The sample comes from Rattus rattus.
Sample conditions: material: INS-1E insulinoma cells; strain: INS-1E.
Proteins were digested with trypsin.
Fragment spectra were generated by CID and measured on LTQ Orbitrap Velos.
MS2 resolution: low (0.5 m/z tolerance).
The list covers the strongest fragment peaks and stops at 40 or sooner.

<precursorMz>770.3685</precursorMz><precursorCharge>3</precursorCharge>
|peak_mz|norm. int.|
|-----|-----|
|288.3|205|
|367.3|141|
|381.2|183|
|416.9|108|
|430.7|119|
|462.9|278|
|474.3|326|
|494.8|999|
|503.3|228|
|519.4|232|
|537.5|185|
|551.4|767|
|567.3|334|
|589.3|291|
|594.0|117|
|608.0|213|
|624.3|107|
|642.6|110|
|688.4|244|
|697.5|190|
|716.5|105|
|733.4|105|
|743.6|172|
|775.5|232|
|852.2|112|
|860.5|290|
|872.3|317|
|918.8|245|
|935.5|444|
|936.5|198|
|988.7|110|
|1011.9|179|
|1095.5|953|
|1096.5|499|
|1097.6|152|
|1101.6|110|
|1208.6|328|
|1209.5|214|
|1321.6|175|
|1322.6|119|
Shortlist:
1. [+304.2054]-M[+15.9949]DGHVQLIC[+57.0215]C[+57.0215]SVDGEIR: 99%
Mods: an iTRAQ 8-plex tag on the N-terminus, oxidation on M1, carbamidomethylation on C9 and carbamidomethylation on C10 | Chemical formula: C87[13C]7H157N28[15N]O32S3 | Mass error: -3.5 ppm | Explained intensity: 78% | Cleavages seen: 12 of 16 | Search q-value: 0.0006 | Protein match: BBSome complex member BBS2 (Bbs2, Q99MH9)
Peak annotations: y2 288.3, y4 474.3, y5 589.3, y7 775.5, y8 935.5, y9 1095.5, y10 1208.6, y11 1321.6, y15²⁺ 872.3, b2 567.3, b3 624.3, b4²⁺ 381.2, b5 860.5, b5²⁺ 430.7, b6²⁺ 494.8, b7 1101.6, b7²⁺ 551.4, b8²⁺ 608.0, b13²⁺ 918.8, b15²⁺ 1011.9, y12-H2O²⁺ 716.5, b12-H2O²⁺ 852.2, a4 733.4, y8 isotope 936.5, y9 isotope 1096.5, y10 isotope 1209.5, y11 isotope 1322.6